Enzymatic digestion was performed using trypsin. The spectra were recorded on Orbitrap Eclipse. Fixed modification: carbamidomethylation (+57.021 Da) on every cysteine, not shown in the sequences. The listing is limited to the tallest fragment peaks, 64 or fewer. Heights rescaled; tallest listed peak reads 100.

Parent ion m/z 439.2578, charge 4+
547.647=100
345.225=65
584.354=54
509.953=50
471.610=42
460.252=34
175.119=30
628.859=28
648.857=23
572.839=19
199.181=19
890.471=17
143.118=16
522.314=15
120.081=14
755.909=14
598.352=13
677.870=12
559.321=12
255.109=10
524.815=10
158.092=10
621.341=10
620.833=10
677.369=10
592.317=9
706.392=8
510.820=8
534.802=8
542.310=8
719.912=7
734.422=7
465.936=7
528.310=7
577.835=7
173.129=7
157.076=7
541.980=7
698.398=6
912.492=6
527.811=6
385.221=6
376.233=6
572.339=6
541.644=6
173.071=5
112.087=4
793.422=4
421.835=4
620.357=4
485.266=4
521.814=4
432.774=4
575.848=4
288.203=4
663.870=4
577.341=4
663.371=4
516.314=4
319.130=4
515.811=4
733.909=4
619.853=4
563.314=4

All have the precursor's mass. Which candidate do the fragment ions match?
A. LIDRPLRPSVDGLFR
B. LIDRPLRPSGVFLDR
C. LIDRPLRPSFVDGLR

LIDRPLRPSFVDGLR, listed as C.

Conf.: confident
Labelled peaks: 547.647: y14 3+, 345.225: y3, 509.953: y13 3+, 471.610: y12 3+, 460.252: y4, 175.119: y1, 628.859: y11 2+, 199.181: a2, 890.471: y8, 120.081: immonium F, 755.909: y13-NH3 2+, 598.352: b10 2+, 559.321: y5, 524.815: b9 2+, 158.092: y1-NH3, 706.392: y6, 698.398: y12-NH3 2+, 385.221: int. IDR, 112.087: immonium R-NH3, 793.422: y7, 620.357: y11-H2O 2+ isotope, 432.774: b7 2+, 288.203: y2, 577.341: b5-H2O, 516.314: b9-H2O 2+ isotope, 515.811: b9-H2O 2+, 733.909: b13 2+, 619.853: y11-H2O 2+